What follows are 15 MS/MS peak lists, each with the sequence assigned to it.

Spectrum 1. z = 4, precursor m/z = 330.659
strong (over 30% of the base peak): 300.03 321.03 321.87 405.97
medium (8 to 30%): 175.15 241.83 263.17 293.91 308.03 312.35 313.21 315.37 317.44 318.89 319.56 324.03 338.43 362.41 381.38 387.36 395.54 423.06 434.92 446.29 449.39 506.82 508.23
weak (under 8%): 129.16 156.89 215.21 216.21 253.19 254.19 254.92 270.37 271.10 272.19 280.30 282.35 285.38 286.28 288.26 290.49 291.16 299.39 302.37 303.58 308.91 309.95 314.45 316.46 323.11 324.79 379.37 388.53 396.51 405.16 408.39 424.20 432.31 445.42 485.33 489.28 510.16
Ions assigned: 175.15 y1+, 508.23 y4+, 318.89 y5++, 362.41 y6++, 405.97 y7++, 449.39 y8++, 300.03 y8+++, 506.82 y9++, 308.03 b2+, 423.06 b3+, 510.16 b4+, 446.29 b8-H2O++, 424.20 b3+ 13C
Peptide call: C[Carbamidomethyl]FDSSSKPVHR
Match confidence: near certain
Not ruled out: none close
Modifications: carbamidomethylation on C1
Cleavages seen: 7 of 10
Residues whose order the peaks leave open: C1-F2, P8-H10

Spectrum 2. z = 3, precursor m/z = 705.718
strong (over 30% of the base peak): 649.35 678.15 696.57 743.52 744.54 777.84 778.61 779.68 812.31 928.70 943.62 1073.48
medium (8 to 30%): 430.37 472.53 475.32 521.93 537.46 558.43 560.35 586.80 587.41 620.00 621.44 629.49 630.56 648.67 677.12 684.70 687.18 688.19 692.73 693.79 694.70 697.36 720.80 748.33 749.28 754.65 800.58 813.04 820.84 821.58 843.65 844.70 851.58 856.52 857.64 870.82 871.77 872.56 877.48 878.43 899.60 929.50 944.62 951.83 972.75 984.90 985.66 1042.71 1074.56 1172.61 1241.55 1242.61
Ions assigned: 430.37 y4+, 558.43 y5+, 629.49 y6+, 743.52 y7+, 856.52 y8+, 943.62 y9+, 472.53 y9++, 1042.71 y10+, 521.93 y10++, 620.00 y12++, 684.70 y13++, 777.84 y15++, 870.82 y17++, 475.32 b4+, 748.33 b7+, 877.48 b8+, 1073.48 b10+, 537.46 b10++, 1172.61 b11+, 586.80 b11++, 630.56 b12++, 687.18 b13++, 779.68 b15++, 843.65 b16++, 928.70 b18++, 678.15 b13-H2O++, 744.54 y7+ 13C, 749.28 b7+ 13C, 857.64 y8+ 13C, 878.43 b8+ 13C, 944.62 y9+ 13C, 1074.56 b10+ 13C
Peptide call: IDFVSGEEPVVSINAQGLLK
Match confidence: near certain
Not ruled out: none close
Modifications: none
Cleavages seen: 13 of 19
Residues whose order the peaks leave open: I1-F3, G6-E7, P9-V10, G17-L18, L19-K20

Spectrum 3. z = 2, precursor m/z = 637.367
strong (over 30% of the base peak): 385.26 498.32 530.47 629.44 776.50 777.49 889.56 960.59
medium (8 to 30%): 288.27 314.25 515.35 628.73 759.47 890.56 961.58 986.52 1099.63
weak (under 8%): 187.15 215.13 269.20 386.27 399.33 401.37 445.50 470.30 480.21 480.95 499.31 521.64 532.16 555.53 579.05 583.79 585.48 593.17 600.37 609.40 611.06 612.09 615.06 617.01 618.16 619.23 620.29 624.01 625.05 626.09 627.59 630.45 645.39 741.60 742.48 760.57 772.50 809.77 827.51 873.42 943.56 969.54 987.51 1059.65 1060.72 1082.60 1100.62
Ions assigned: 288.27 y2+, 401.37 y3+, 515.35 y4+, 629.44 y5+, 776.50 y6+, 889.56 y7+, 960.59 y8+, 480.95 y8++, 1059.65 y9+, 530.47 y9++, 215.13 b2+, 314.25 b3+, 385.26 b4+, 498.32 b5+, 645.39 b6+, 759.47 b7+, 873.42 b8+, 986.52 b9+, 1099.63 b10+, 943.56 y8-NH3+, 969.54 b9-NH3+, 1082.60 b10-NH3+, 187.15 a2+, 470.30 a5+, 628.73 precursor-H2O++, 386.27 b4+ 13C, 499.31 b5+ 13C, 630.45 y5+ 13C, 760.57 b7+ 13C, 777.49 y6+ 13C, 890.56 y7+ 13C, 961.58 y8+ 13C, 987.51 b9+ 13C, 1060.72 y9+ 13C, 1100.62 b10+ 13C
Peptide call: DVVAIFNNLLR
Match confidence: near certain
Not ruled out: none close
Modifications: none
Cleavages seen: 9 of 10
Residues whose order the peaks leave open: D1-V2

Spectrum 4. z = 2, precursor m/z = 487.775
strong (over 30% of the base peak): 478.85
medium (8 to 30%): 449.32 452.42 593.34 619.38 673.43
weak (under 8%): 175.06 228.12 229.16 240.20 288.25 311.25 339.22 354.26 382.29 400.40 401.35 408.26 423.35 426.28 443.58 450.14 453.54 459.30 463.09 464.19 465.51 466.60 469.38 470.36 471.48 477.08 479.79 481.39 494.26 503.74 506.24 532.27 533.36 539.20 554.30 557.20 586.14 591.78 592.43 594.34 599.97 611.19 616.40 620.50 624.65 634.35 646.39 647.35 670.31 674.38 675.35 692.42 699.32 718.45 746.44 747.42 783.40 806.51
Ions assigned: 175.06 y1+, 423.35 y3+, 494.26 y4+, 593.34 y5+, 806.51 y7+, 452.42 y8++, 382.29 b4+, 481.39 b5+, 464.19 b5-NH3+, 783.40 b8-NH3+, 478.85 precursor-H2O++, 594.34 y5+ 13C
Peptide call: APNVVAFTR
Match confidence: near certain
Not ruled out: none close
Modifications: none
Cleavages seen: 6 of 8
Residues whose order the peaks leave open: N3-V4, F7-T8

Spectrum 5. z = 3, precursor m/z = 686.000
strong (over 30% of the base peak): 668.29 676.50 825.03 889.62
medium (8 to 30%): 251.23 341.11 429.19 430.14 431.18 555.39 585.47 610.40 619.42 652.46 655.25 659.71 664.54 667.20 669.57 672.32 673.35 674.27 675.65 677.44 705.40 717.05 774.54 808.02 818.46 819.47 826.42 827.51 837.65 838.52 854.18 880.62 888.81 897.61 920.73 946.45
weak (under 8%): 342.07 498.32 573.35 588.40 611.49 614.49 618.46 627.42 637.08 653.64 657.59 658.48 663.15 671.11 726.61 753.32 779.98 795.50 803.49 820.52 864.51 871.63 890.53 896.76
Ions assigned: 498.32 y4+, 585.47 y5+, 672.32 y6+, 803.49 y7+, 588.40 y10++, 652.46 y11++, 717.05 y12++, 774.54 y13++, 825.03 y14++, 889.62 y15++, 753.32 b6+, 627.42 b10++, 779.98 b13++, 827.51 b14-H2O++
Peptide call: FMETDEKPFQMSSILPR
Match confidence: near certain
Not ruled out: none close
Modifications: none
Cleavages seen: 10 of 16
Residues whose order the peaks leave open: F1-M2, P8-Q10, I14-R17

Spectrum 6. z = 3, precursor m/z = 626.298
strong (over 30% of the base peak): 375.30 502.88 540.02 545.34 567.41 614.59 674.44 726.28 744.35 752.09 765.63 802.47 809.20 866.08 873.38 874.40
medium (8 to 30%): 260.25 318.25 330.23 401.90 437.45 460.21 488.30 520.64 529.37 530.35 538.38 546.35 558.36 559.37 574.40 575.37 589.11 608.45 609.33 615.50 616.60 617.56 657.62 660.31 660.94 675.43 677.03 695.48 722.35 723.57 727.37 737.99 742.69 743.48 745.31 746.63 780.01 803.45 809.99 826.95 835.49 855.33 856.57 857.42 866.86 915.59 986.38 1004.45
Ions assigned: 260.25 y2+, 375.30 y3+, 488.30 y4+, 545.34 y5+, 674.44 y6+, 802.47 y7+, 401.90 y7++, 437.45 y8++, 567.41 y10++, 660.31 y11++, 765.63 y13++, 744.35 b6+, 873.38 b7+, 538.38 b9++, 695.48 b12++, 752.09 b13++, 866.08 b15++, 529.37 b9-H2O++, 502.88 y9++ or b8++, 558.36 b5+ or y10-H2O++, 809.20 y14++ or b14++, 1004.45 b8+ or y9+, 546.35 y5+ 13C, 675.43 y6+ 13C, 745.31 b6+ 13C, 803.45 y7+ 13C
Peptide call: EMSPLWEMAQEGIDIK
Match confidence: near certain
Not ruled out: none close
Modifications: none
Cleavages seen: 12 of 15
Residues whose order the peaks leave open: E1-S3, P4-L5

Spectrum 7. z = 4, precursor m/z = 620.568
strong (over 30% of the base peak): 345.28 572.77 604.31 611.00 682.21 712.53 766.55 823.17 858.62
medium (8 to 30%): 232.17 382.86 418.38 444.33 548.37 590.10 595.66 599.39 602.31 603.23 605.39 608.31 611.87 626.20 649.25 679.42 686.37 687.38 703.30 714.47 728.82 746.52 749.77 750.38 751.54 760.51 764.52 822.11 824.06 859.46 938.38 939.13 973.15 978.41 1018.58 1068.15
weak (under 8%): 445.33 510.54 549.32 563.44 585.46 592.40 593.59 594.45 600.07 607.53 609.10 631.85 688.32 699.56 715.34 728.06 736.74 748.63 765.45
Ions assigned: 232.17 y2+, 345.28 y3+, 444.33 y4+, 604.31 y5+, 764.52 y6+, 382.86 y6++, 418.38 y7++, 766.55 b15++, 823.17 b16++, 858.62 b17++, 572.77 b17+++, 938.38 b18++, 1068.15 b20++, 712.53 b20+++, 750.38 b21+++, 626.20 b18+++ or b6+, 1018.58 b19++ or b10-H2O+, 445.33 y4+ 13C, 605.39 y5+ 13C, 765.45 y6+ 13C
Peptide call: SLAILQGDHTSHTAVIAC[Carbamidomethyl]C[Carbamidomethyl]VIGR
Match confidence: near certain
Not ruled out: none close
Modifications: carbamidomethylation on C18 and carbamidomethylation on C19
Cleavages seen: 7 of 22
Residues whose order the peaks leave open: S1-V15, G22-R23

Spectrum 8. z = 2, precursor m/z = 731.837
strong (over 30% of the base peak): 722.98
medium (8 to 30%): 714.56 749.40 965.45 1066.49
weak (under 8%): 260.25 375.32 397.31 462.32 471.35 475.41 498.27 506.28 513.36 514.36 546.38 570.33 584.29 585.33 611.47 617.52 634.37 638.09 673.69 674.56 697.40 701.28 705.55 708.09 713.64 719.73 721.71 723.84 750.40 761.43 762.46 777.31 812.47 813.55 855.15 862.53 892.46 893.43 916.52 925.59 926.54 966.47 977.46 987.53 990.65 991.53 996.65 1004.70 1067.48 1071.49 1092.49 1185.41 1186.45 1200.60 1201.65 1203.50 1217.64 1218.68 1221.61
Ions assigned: 260.25 y2+, 506.28 y4+, 634.37 y5+, 749.40 y6+, 862.53 y7+, 977.46 y8+, 1092.49 y9+, 1221.61 y10+, 714.56 b6+, 1203.50 b10+, 584.29 b5-NH3+, 697.40 b6-NH3+, 812.47 b7-NH3+, 1071.49 b9-NH3+, 722.98 precursor-H2O++, 585.33 b5-NH3+ 13C, 750.40 y6+ 13C
Peptide call: QLEDDLDQMDIK
Match confidence: near certain
Not ruled out: none close
Modifications: none
Cleavages seen: 8 of 11
Residues whose order the peaks leave open: Q1-L2, M9-D10, I11-K12

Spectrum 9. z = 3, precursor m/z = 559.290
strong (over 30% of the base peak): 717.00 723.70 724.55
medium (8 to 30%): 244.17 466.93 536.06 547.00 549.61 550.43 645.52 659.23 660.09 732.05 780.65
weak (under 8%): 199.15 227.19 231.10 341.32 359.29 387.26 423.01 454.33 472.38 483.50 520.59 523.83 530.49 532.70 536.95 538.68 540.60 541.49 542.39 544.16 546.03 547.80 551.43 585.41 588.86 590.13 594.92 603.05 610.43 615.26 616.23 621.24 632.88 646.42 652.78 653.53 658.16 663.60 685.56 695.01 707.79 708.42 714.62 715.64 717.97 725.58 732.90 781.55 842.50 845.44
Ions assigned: 244.17 y2+, 472.38 y4+, 585.41 y5+, 645.52 y11++, 723.70 y13++, 231.10 b2+, 387.26 b4+, 659.23 b12++, 717.00 b13++
Peptide call: TEGVTSSKDWILDPK
Match confidence: near certain
Not ruled out: none close
Modifications: none
Cleavages seen: 6 of 14
Residues whose order the peaks leave open: T1-E2, G3-V4, T5-W10, P14-K15

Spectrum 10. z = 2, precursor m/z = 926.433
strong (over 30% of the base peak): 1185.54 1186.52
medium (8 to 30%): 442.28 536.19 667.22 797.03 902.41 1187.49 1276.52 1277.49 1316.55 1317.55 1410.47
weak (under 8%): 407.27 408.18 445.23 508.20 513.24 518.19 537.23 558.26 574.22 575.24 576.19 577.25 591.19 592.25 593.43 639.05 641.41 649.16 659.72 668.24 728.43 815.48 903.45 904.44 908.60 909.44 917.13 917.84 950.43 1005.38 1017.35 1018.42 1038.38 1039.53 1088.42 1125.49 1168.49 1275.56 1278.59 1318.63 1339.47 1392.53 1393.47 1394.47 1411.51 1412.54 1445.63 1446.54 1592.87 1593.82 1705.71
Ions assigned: 442.28 y4+, 513.24 y5+, 641.41 y6+, 728.43 y7+, 815.48 y8+, 408.18 y8++, 902.41 y9+, 1185.54 y12+, 593.43 y12++, 1316.55 y13+, 1445.63 y14+, 1592.87 y15+, 797.03 y15++, 407.27 b3+, 536.19 b4+, 667.22 b5+, 950.43 b8+, 1339.47 b12+, 1410.47 b13+, 1705.71 b16+, 1168.49 y12-NH3+, 518.19 b4-H2O+, 649.16 b5-H2O+, 1392.53 b13-H2O+, 1393.47 b13-NH3+, 508.20 a4+, 537.23 b4+ 13C, 668.24 b5+ 13C, 903.45 y9+ 13C, 1186.52 y12+ 13C, 1317.55 y13+ 13C, 1394.47 b13-NH3+ 13C, 1411.51 b13+ 13C, 1446.54 y14+ 13C, 1593.82 y15+ 13C
Peptide call: C[Carbamidomethyl]VFEMPADSSSQAPVVK
Match confidence: near certain
Not ruled out: none close
Modifications: carbamidomethylation on C1
Cleavages seen: 11 of 16
Residues whose order the peaks leave open: C1-V2, P6-D8, P14-V16

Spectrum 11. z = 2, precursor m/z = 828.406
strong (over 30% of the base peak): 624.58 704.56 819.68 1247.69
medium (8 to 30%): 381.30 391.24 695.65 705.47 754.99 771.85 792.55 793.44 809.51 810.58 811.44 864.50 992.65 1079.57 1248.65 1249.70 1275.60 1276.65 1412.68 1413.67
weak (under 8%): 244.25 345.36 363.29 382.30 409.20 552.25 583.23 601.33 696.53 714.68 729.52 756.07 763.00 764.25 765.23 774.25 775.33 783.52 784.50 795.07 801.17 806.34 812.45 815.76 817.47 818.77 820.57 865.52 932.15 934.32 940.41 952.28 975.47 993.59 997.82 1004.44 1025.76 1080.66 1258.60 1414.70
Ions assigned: 244.25 y2+, 381.30 y3+, 864.50 y7+, 992.65 y8+, 1079.57 y9+, 1247.69 y11+, 624.58 y11++, 754.99 y13++, 409.20 b3+, 792.55 b7+, 952.28 b8+, 1275.60 b11+, 1412.68 b12+, 363.29 y3-H2O+, 975.47 y8-NH3+, 391.24 b3-H2O+, 775.33 b7-NH3+, 934.32 b8-H2O+, 1258.60 b11-NH3+, 704.56 y6+ or y12++, 819.68 precursor-H2O++, 382.30 y3+ 13C, 865.52 y7+ 13C, 993.59 y8+ 13C, 1080.66 y9+ 13C, 1248.65 y11+ 13C, 1276.65 b11+ 13C, 1413.67 b12+ 13C
Peptide call: FTC[Carbamidomethyl]PASQC[Carbamidomethyl]PIIHPK
Match confidence: near certain
Not ruled out: none close
Modifications: carbamidomethylation on C3 and carbamidomethylation on C8
Cleavages seen: 8 of 13
Residues whose order the peaks leave open: T2-C3, P4-A5, P9-I11, P13-K14

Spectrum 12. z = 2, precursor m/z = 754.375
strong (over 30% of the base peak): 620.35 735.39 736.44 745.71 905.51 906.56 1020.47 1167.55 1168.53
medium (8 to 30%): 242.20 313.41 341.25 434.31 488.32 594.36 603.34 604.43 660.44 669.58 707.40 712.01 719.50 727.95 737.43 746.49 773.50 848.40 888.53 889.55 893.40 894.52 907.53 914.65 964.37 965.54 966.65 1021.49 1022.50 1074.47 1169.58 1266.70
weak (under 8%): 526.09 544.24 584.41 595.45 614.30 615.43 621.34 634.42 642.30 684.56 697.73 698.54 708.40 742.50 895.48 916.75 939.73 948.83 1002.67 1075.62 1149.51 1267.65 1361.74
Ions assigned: 434.31 y4+, 620.35 y5+, 735.39 y6+, 848.40 y7+, 905.51 y8+, 1020.47 y9+, 1167.55 y10+, 584.41 y10++, 1266.70 y11+, 669.58 y12++, 242.20 b3+, 341.25 b4+, 488.32 b5+, 603.34 b6+, 660.44 b7+, 773.50 b8+, 888.53 b9+, 1074.47 b10+, 1361.74 b13+, 1149.51 y10-H2O+, 642.30 b7-H2O+, 745.71 precursor-H2O++, 621.34 y5+ 13C, 889.55 b9+ 13C, 906.56 y8+ 13C, 1021.49 y9+ 13C, 1075.62 b10+ 13C, 1168.53 y10+ 13C, 1267.65 y11+ 13C
Peptide call: IGAVFDGIDWGTEK
Match confidence: near certain
Not ruled out: none close
Modifications: none
Cleavages seen: 10 of 13
Residues whose order the peaks leave open: I1-G2, G11-E13

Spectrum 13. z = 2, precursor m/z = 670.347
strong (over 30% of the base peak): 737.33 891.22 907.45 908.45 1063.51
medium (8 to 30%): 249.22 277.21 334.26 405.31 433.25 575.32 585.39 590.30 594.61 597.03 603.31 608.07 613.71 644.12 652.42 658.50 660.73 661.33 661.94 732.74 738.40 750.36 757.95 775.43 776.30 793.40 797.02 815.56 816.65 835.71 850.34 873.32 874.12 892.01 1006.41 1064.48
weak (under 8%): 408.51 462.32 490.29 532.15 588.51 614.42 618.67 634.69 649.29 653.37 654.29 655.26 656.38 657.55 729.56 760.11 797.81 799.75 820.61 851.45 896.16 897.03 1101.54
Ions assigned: 590.30 y6+, 737.33 y7+, 850.34 y8+, 907.45 y9+, 1006.41 y10+, 1063.51 y11+, 613.71 y12++, 277.21 b2+, 334.26 b3+, 433.25 b4+, 490.29 b5+, 603.31 b6+, 750.36 b7+, 585.39 b6-H2O+, 249.22 a2+, 405.31 a4+, 462.32 a5+, 575.32 a6+, 661.33 precursor-H2O++, 738.40 y7+ 13C, 908.45 y9+ 13C, 1064.48 y11+ 13C
Peptide call: IYGVGIFEDAAGK
Match confidence: near certain
Not ruled out: none close
Modifications: none
Cleavages seen: 7 of 12
Residues whose order the peaks leave open: E8-K13

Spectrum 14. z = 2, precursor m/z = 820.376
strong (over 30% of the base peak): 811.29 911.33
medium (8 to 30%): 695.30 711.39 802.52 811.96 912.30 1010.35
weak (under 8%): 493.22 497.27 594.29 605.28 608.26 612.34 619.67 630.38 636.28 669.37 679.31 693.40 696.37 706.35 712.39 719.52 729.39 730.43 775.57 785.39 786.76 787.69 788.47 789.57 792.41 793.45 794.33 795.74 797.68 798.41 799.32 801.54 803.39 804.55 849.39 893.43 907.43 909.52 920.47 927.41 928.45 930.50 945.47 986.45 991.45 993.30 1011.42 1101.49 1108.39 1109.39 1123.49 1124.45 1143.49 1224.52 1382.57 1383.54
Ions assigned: 493.22 y5+, 608.26 y6+, 695.30 y7+, 911.33 y9+, 1010.35 y10+, 1123.49 y11+, 1224.52 y12+, 1382.57 y14+, 630.38 b6+, 729.39 b7+, 945.47 b9+, 893.43 y9-H2O+, 612.34 b6-H2O+, 711.39 b7-H2O+, 798.41 b8-H2O+, 927.41 b9-H2O+, 811.29 precursor-H2O++, 696.37 y7+ 13C, 712.39 b7-H2O+ 13C, 730.43 b7+ 13C, 912.30 y9+ 13C, 1011.42 y10+ 13C, 1124.45 y11+ 13C, 1383.54 y14+ 13C
Peptide call: AWGTTLVSESDSGSSR
Match confidence: very likely
Not ruled out: none close
Modifications: none
Cleavages seen: 8 of 15
Residues whose order the peaks leave open: A1-W2, G3-T4, S8-E9, S12-R16

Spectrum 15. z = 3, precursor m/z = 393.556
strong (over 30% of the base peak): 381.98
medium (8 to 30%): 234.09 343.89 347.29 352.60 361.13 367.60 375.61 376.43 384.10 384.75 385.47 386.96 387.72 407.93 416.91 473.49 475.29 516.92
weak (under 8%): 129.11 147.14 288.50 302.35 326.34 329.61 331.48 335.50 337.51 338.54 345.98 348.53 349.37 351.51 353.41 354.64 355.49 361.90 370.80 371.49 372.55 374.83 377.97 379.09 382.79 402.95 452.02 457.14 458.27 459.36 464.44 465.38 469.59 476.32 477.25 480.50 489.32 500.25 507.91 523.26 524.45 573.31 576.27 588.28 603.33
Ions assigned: 147.14 y1+, 234.09 y2+, 347.29 y3+, 475.29 y4+, 603.33 y5+, 489.32 b5+, 576.27 b6+, 352.60 b7++, 416.91 b8++, 473.49 b9++, 343.89 b7-H2O++, 407.93 b8-H2O++, 516.92 b10++ or y10-H2O++, 476.32 y4+ 13C
Peptide call: KFVGGSQQISK
Match confidence: near certain
Not ruled out: none close
Modifications: none
Cleavages seen: 6 of 10
Residues whose order the peaks leave open: K1-G5

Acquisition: The sample originates from Magallana gigas. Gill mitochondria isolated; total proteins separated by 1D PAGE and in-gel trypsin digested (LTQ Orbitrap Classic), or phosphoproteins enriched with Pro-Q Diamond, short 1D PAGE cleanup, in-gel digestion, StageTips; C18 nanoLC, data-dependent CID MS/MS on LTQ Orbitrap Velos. Digestion protease: trypsin. Fragment masses are of low resolution, good to about 0.5 m/z.